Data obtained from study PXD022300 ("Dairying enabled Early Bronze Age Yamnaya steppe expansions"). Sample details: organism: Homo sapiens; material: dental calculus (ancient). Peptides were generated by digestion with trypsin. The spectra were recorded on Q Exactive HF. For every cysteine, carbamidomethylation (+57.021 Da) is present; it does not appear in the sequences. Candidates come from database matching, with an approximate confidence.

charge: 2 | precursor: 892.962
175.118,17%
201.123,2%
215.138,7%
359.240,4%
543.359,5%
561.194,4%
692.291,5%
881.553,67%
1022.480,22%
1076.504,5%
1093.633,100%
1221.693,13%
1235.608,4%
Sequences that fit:
- ITDSM(ox)GAPDPQLALAIR, probability 90%
Modifications: oxidation on M5; Chemical formula: C76H129N21O26S; Precursor neutral mass: 1783.909 Da; Order taken from the database: I1-T2, D3-M5, G6-A7, P8-D9, P10-L12, A13-L14, A15-I16
Peak labels: 1093.633 is y10 | 881.553 is y8 | 175.118 is y1 | 1221.693 is y12 | 215.138 is b2 | 692.291 is b7 | 543.359 is y5 | 359.240 is y3